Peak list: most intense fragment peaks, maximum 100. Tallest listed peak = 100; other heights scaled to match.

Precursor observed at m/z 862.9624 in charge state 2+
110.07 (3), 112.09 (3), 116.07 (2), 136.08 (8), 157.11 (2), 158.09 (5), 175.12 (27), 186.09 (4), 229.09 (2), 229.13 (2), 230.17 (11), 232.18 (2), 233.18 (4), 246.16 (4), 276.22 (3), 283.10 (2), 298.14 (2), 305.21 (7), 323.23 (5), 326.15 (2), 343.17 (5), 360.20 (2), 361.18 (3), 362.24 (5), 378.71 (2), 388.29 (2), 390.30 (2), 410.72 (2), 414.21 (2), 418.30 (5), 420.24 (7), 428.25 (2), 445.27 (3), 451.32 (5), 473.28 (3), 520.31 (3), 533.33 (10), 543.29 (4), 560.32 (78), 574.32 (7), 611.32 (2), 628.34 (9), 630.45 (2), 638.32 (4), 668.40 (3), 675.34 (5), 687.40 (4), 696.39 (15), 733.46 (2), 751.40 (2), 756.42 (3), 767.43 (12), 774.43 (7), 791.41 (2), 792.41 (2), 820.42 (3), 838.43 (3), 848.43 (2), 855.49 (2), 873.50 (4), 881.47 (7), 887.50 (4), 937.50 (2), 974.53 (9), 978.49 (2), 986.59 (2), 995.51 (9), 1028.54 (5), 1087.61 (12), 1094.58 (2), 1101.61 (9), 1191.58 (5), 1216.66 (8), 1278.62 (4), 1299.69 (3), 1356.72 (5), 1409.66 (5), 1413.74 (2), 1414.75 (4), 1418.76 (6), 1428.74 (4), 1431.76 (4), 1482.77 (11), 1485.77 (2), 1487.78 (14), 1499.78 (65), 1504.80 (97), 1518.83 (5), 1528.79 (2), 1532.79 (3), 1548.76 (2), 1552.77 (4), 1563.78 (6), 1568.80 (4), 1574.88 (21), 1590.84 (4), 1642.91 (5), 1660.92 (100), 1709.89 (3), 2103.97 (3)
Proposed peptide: [TMTpro]-GM[Oxidation]ELSVLDSLNAR (firm, 99%)
Modified residues: a TMTpro tag on the N-terminus and oxidation on M2 | Formula: C66[13C]7H126N18[15N]2O25S | Error: +0.2 ppm | Matched intensity: 30% | From protein: AP-3 complex subunit delta-1 (AP3D1, O14617) | Protein positions: 963-975 | Protein's organism: Homo sapiens | Order not shown by the fragments: none
Fragment ions: 560.32 = y5+; 175.12 = y1+; 1087.61 = y10+; 974.53 = y9+; 1101.61 = b8-CH4SO+; 1216.66 = y11+; 305.21 = tag ion; 574.32 = b3-CH4SO+; 774.43 = b5-CH4SO+; 343.17 = y3-NH3+; 362.24 = b1+; 675.34 = y6+; 158.09 = y1-NH3+; 873.50 = b6-CH4SO+; 887.50 = y8+; 687.40 = b4-CH4SO+; 638.32 = b3+; 246.16 = y2+; 543.29 = y5-NH3+; 1299.69 = y12-CH4SO+; 838.43 = b5+; 473.28 = y4+; 112.09 = immonium R-NH3; 1532.79 = b12-H2O+; 820.42 = b5-H2O+; 445.27 = b2-CH4SO+; 360.20 = y3+; 986.59 = b7-CH4SO+; 751.40 = b4+; 937.50 = b6+; 229.13 = y2-NH3+; 157.11 = y1-H2O+

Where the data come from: Derived from Homo sapiens. The enzyme used for digestion was trypsin. Instrument of acquisition: Q Exactive HF-X. Charge deconvolution was applied to those fragments whose charge was readable.